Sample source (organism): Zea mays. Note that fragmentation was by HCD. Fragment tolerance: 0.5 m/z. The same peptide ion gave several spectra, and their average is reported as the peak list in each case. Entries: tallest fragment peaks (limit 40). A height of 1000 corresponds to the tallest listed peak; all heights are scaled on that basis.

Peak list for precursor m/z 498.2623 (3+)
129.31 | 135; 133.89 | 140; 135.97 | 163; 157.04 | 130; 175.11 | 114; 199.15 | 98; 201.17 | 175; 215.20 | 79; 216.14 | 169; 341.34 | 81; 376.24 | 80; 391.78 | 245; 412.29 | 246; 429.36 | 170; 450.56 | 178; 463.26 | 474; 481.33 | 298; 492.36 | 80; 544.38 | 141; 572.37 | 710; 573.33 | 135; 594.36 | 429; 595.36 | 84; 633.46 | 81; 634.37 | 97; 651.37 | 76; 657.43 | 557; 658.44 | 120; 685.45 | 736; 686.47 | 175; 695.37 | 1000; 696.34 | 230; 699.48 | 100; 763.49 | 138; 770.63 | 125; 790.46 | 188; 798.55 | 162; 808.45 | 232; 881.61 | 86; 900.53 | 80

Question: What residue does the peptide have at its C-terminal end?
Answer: It is arginine (R).

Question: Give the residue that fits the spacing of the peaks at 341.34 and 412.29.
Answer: gap=70.95; residue=alanine (A); residue mass=71.04

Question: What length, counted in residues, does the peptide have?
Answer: A total of 13 residues.

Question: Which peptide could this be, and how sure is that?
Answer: RALAC[Carbamidomethyl]LLTMSNSR
Conf.: 0.99

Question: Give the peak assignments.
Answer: 175.11 y(1), 341.34 b(3), 376.24 y(3), 412.29 b(4), 450.56 b(8)^2+, 463.26 y(4), 492.36 prec-H2O^3+, 544.38 a(5), 572.37 b(5), 573.33 b(5) 13C, 594.36 y(5), 595.36 y(5) 13C, 633.46 y(11)^2+, 685.45 b(6), 686.47 b(6) 13C, 695.37 y(6), 696.34 y(6) 13C, 790.46 y(7)-H2O, 798.55 b(7), 808.45 y(7), 881.61 b(8)-H2O

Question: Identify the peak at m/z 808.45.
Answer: At m/z 808.45 the ion is y(7), which denotes the last 7 residues (LTMSNSR), charge 1+.

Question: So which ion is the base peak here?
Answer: The peak at m/z 695.37 is assigned to y(6), which represents the last 6 residues (TMSNSR), charge 1+.

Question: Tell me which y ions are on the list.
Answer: y1, y3, y4, y5, y6, y7 and y11.